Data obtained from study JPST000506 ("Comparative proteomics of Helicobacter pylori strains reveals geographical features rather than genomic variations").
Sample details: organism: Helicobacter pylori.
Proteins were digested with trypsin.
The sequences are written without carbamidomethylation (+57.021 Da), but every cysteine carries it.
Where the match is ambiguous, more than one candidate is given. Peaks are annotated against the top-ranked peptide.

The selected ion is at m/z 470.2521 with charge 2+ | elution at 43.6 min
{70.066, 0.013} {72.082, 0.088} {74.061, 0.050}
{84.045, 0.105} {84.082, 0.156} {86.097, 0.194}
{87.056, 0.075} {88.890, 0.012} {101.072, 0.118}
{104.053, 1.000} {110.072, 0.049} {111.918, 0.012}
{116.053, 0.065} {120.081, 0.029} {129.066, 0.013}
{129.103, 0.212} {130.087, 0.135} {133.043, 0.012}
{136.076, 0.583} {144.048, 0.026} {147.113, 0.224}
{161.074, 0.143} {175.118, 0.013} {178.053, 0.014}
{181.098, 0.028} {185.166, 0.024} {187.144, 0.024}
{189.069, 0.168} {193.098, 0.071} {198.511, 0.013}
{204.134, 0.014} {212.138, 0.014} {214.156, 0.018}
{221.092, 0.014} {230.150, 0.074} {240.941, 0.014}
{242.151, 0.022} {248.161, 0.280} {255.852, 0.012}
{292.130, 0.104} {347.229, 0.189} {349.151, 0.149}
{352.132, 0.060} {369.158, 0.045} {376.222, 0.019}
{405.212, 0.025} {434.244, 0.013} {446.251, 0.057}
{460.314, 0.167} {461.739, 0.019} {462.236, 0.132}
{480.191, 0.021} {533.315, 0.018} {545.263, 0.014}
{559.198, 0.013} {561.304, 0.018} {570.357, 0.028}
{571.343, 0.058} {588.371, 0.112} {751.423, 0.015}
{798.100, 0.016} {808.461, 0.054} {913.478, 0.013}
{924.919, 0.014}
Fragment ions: 147.113 (y1 +K), 248.161 (y2 +T), 347.229 (y3 +V), 460.314 (y4 +I), 588.371 (y5 +Q), 376.222 (y6²⁺ +Y), 808.461 (y7 +G), 189.069 (b2 +MG), 352.132 (b3 +Y), 480.191 (b4 +Q), 129.103 (y1-H2O), 130.087 (y1-NH3), 230.150 (y2-H2O), 570.357 (y5-H2O), 571.343 (y5-NH3), 161.074 (a2), 461.739 (parent-NH3²⁺), 193.098 (internal-GY-CO), 214.156 (internal-QI-CO), 221.092 (internal-GY), 242.151 (internal-QI), 292.130 (internal-YQ), 349.151 (internal-GYQ), 405.212 (internal-YQI), 462.236 (internal-GYQI), 72.082 (Imm-V), 74.061 (Imm-T), 84.045 (Imm-Q-NH3), 84.082 (Imm-K-NH3), 86.097 (Imm-L/I), 101.072 (Imm-Q), 104.053 (Imm-M), 136.076 (Imm-Y)
Proposed peptides:
- MGYQIVTK	near certain, 99%
Calculated monoisotopic mass: 938.4895 Da
Intensity explained: 87%
Bond coverage: 7 of 7
Neutral mass: 938.490 Da